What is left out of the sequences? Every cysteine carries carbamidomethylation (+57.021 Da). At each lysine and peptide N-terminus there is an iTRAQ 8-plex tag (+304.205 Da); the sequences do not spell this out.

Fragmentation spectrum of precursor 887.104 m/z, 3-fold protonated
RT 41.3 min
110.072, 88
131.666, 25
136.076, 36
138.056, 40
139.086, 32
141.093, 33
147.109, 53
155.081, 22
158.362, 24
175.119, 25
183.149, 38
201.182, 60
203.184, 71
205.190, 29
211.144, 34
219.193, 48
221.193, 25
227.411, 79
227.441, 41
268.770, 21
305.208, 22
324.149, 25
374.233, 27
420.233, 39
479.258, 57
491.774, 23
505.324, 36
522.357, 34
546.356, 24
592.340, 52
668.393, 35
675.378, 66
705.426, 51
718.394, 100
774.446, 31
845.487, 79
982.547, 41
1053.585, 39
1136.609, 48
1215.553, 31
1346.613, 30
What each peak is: y(1) +R = 175.119, y(6) = 675.378, y(7) +V = 774.446, y(8) +A = 845.487, y(9) +H = 982.547, y(9)(2+) = 491.774, y(10) +A = 1053.585, b(2) +TV = 505.324, b(3) +Y = 668.393, b(9) = 1215.553, b(10) +M = 1346.613, y(11)-CH4SO = 1136.609, immonium H = 110.072, immonium Y = 136.076
Ranking:
1. TVYGGGCSEMLM(+15.99)AHAVTQLASR [more likely than not, 70%]
2. TVYGGGCSEM(+15.99)LMAHAVTQLASR [less likely, 20%]
Precursor neutral mass: 2658.290 Da

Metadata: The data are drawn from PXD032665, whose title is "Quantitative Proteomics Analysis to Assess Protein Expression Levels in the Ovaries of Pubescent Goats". This one is from Capra hircus. Experimental condition: strain: Anhui white goat; material: ovary; itraq mix: prepubertal and pubertal ovaries. Protease: trypsin. Mass spectrometer: Q Exactive HF.